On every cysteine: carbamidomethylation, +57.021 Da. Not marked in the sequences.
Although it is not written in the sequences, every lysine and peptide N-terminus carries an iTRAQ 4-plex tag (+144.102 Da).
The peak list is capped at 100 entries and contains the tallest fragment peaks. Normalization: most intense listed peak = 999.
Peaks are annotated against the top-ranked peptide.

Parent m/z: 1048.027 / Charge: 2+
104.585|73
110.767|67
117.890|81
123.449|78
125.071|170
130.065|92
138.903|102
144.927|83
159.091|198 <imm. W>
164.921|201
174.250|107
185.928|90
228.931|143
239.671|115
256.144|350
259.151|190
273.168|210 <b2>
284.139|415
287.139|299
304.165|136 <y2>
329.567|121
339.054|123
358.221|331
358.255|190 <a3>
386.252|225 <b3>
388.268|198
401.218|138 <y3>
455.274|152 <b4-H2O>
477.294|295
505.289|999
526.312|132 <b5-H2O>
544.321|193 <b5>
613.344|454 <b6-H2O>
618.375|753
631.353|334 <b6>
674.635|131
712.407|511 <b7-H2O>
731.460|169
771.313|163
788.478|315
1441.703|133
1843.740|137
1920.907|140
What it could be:
  GALSASVFSEGQTLDSPWV (prob. 0.90)
Formula: C91[13C]3H143N22[15N]O31; Explained intensity: 30%; Bonds covered: 6 of 18; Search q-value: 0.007; Protein: Methylthioribose-1-phosphate isomerase (Mri1, Q9CQT1); Protein positions: 351-369; Species: Mus musculus; Residues the ladder does not order: G1-A2, S4-A5, V7-S16, W18-V19

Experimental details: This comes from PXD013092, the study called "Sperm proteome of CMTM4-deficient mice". The sample was obtained from Mus musculus. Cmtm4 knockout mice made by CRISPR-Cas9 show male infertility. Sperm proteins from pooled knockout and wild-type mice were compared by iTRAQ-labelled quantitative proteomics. The sample: material: sperm; itraq mix: Cmtm4 knockout and wild type. For digestion, trypsin was used. Instrument = Q Exactive.